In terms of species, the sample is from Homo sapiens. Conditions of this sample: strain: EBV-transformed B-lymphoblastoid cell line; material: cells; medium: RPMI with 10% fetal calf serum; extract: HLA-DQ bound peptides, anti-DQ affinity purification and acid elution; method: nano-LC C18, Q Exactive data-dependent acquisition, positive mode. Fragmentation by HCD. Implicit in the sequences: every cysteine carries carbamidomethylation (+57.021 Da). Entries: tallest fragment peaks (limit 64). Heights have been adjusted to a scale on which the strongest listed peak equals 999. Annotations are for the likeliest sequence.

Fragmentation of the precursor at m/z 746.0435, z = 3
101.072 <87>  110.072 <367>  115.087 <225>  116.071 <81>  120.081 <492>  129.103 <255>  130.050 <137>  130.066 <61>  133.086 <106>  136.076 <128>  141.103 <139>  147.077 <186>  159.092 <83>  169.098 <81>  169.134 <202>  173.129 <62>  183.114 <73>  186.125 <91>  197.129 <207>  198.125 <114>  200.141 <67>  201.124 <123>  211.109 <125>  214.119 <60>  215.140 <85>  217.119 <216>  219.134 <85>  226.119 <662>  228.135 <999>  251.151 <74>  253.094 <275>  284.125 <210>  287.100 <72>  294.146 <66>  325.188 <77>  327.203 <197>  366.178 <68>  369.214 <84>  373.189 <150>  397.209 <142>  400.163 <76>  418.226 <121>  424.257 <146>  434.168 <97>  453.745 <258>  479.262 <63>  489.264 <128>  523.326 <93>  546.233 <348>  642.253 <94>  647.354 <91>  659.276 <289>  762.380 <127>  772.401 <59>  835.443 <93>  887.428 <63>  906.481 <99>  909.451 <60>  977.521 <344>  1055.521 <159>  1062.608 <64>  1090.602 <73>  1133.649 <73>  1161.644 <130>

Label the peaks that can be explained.
147.077	y1
294.146	y2
546.233	y4
772.401	y6
887.428	y7
1055.521	y9
228.135	b2
327.203	b3
424.257	b4
523.326	b5
130.050	y1-17
211.109	b2-17
200.141	a2
284.125	int DPA
287.100	int GGGD
325.188	int VPQ
366.178	int IHD
373.189	int PQF
397.209	int PADI
400.163	int HDF
479.262	int DIIH
647.354	int PADIIH
101.072	imm Q
110.072	imm H
120.081	imm F

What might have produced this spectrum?
INVPVPQFGGGDPADIIHDFQ, almost certain

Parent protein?
Integral membrane protein 2C (ITM2C, Q9NQX7), residues 129 to 149.